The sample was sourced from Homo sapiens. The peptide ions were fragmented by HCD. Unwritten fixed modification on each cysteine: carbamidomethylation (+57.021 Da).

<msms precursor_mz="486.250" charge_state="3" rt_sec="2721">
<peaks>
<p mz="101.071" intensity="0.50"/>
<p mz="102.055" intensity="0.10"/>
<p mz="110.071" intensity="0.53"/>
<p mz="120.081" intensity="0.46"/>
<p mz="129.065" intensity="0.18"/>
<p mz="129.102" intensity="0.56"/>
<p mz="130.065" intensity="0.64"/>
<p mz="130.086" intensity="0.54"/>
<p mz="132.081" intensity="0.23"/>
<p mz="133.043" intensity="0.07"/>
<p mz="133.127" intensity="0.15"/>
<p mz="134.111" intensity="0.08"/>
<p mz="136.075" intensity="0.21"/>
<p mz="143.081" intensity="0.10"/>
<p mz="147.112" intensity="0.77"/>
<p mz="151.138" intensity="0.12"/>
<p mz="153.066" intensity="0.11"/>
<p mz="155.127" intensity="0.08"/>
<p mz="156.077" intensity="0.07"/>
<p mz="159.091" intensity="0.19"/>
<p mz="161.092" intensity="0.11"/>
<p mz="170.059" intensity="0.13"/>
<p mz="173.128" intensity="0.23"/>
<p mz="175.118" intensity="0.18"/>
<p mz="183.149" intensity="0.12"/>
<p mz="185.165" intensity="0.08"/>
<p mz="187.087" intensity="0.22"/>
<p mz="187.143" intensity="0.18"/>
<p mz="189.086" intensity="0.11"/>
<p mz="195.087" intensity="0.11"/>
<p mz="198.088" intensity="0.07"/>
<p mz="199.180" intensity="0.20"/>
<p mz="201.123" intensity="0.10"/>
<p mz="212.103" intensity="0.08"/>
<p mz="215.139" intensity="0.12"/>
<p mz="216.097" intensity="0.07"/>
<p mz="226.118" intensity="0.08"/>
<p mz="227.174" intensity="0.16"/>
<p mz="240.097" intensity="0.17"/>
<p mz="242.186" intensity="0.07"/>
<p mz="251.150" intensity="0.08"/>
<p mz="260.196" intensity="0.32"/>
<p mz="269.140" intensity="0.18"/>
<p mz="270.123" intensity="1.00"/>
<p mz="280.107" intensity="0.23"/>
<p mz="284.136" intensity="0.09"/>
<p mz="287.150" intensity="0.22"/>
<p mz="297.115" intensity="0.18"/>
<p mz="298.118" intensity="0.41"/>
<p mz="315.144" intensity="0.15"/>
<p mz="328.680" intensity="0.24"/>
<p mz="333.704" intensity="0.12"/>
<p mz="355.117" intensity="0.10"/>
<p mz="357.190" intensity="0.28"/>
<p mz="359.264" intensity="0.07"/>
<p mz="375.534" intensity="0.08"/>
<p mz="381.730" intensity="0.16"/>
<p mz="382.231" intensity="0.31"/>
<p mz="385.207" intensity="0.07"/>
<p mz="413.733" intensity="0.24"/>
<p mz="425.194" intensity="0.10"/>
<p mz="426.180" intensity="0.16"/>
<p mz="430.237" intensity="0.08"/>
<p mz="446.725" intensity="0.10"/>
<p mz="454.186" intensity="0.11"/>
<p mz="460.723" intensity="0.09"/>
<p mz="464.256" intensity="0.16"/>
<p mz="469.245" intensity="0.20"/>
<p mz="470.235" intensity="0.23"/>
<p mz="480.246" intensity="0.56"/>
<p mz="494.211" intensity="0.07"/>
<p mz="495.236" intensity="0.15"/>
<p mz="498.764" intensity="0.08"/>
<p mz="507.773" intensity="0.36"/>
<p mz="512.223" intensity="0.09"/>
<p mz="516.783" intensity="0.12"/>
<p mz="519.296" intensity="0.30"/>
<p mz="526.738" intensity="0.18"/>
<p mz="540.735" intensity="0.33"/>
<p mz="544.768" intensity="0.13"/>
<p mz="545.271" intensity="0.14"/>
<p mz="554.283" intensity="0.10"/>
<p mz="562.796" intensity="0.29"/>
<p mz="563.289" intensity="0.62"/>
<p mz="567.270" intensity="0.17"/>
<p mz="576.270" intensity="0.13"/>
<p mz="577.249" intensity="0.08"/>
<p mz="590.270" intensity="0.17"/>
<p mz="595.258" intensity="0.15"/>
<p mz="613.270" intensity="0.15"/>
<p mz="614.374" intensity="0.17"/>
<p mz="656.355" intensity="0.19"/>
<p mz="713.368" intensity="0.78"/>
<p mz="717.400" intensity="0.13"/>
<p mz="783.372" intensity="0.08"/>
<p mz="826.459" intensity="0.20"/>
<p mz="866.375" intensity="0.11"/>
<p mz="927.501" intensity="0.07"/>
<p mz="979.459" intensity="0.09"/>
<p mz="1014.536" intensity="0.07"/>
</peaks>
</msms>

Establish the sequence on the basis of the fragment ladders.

The neutral mass is 1455.728 Da for the 3+ precursor at m/z 486.250.

Stepping through the y ions from the C-terminus, beginning from water plus a proton (19.018):
y1 147.112: +128.094 = K
y2 260.196: +113.084 = L/I
y3 359.264: +99.068 = V
y4 519.296: +160.032 = C(+57.02)
y5 656.355: +137.059 = H
y6 713.368: +57.013 = G
y7 826.459: +113.091 = L/I
y8 927.501: +101.042 = T
y9 1014.536: +87.035 = S
From the last y ion up to MH+: 442.20 = a stretch of undetermined residues

Putting the steps together: <442.20>STLGHCVLK. This is not a full sequence. L = Leu or Ile.

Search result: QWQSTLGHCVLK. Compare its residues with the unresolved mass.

- QWQ: calculated 442.196, observed 442.20
The peptide's calculated mass is 1455.729 Da.

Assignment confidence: near certain
What each peak is: a1 101.071, imm. H 110.071, y1-H2O 129.102, y1-NH3 130.086, imm. C(cam) 133.043, y1 147.112, imm. W 159.091, internal-ST-CO 161.092, internal-TL-CO 187.143, internal-ST 189.086, internal-GH 195.087, internal-QS-H2O 198.088, internal-TL 215.139, internal-QS 216.097, y2-H2O 242.186, y2 260.196, a2 287.150, b2-NH3 298.118, b2 315.144, y5²⁺ 328.680, internal-GHC 355.117, y6²⁺ 357.190, y3 359.264, y7²⁺ 413.733, b3-H2O 425.194, b3-NH3 426.180, internal-GHCV 454.186, b8-H2O²⁺ 460.723, y8²⁺ 464.256, prec-H2O³⁺ 480.246, y9-H2O²⁺ 498.764, y9²⁺ 507.773, b4-H2O 512.223, y4 519.296, b9-H2O²⁺ 540.735, y10-H2O²⁺ 562.796, y10-NH3²⁺ 563.289, b10-H2O²⁺ 590.270, b5-H2O 613.270, y5 656.355, y6 713.368, b7-H2O 783.372, y7 826.459, y8 927.501, y9 1014.536